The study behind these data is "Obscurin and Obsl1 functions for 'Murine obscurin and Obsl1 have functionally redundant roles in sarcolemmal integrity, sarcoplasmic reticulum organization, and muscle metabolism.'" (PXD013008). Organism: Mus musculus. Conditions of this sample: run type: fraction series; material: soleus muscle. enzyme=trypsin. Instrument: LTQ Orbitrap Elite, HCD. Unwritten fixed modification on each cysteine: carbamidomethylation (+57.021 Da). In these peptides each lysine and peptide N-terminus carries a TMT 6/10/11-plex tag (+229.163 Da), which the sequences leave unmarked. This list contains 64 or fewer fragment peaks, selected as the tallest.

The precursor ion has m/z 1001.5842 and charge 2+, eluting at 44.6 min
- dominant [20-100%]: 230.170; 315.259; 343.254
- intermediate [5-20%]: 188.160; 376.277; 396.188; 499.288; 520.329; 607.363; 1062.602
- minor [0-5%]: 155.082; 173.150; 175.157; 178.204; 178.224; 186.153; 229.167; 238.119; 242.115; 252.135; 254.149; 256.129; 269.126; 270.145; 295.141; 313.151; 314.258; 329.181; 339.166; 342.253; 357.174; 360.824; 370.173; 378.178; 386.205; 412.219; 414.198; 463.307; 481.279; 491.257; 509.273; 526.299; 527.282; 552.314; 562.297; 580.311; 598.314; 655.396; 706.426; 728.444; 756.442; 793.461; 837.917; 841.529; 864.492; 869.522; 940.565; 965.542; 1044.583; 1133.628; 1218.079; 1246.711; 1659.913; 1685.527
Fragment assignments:
- 376.277: y1 +K
- 463.307: y2 +S
- 520.329: y3 +G
- 607.363: y4 +S
- 706.426: y5 +V
- 793.461: y6 +S
- 864.492: y7 +A
- 965.542: y8 +T
- 1062.602: y9 +P
- 1133.628: y10 +A
- 1246.711: y11 +L
- 1659.913: y16
- 343.254: b1 +I
- 655.396: b5
- 756.442: b6 +T
- 869.522: b7 +L
- 940.565: b8 +A
- 1044.583: y9-H2O
- 315.259: a1
- 841.529: a7
- 238.119: internal PGT-H2O
- 252.135: internal APT-H2O
- 256.129: internal PGT
- 270.145: internal APT
- 313.151: internal PGTG
- 357.174: internal PTAS
- 414.198: internal PGTGT
- 527.282: internal PGTGTL
- 230.170: tag ion
Ranked matches: {"IPGTGTLAPTASVSGSK": "99%"}
PTMs: only the fixed ones
Calculated monoisotopic mass: 2001.1512 Da
Share of listed intensity explained: 74%
From protein: Reticulon-2 (Rtn2, O70622)
Position in protein: 451-467
Organism: Mus musculus
Residues whose order the peaks leave open: P2-G5